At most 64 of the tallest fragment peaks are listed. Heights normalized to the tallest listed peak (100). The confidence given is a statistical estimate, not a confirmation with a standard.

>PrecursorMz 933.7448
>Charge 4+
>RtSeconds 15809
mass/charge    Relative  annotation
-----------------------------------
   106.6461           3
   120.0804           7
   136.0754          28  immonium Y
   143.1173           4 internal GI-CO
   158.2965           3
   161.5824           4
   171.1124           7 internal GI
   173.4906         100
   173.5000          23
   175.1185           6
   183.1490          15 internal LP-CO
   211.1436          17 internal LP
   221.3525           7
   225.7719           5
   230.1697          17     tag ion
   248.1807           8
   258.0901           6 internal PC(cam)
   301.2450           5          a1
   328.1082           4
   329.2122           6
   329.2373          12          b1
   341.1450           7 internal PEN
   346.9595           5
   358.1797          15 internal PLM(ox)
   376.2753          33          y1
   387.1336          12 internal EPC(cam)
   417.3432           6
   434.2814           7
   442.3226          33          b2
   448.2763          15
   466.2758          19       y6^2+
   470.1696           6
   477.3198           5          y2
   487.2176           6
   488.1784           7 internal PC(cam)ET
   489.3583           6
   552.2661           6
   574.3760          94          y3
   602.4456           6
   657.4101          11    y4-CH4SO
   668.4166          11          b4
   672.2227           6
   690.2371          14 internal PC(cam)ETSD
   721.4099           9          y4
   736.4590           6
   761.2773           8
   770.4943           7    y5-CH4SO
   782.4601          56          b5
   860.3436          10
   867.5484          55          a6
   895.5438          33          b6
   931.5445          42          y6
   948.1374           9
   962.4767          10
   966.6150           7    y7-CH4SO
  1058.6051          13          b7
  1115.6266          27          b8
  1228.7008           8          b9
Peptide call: (tmt)-VLPENIYGIGEPC(cam)ETSDAVLVSEVPLM(ox)PTK(tmt)
Chance of being right: 0.90
Modifications: a TMT 6/10/11-plex tag on the N-terminus, carbamidomethylation on C13, oxidation on M27 and a TMT 6/10/11-plex tag on K30
Formula: C160[13C]8H273N35[15N]2O53S2
Theoretical neutral mass: 3730.9455 Da
Neutral mass: 3730.950 Da
Residues whose order the peaks leave open: P3-E4, G10-V24, P25-L26

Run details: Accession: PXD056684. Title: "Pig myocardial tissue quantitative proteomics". The sample originates from Sus scrofa domesticus. Recorded for this sample: strain: Large White; material: myocardial tissue. Proteins were cut into peptides with trypsin. The instrument was Orbitrap Fusion, and the fragmentation method was HCD.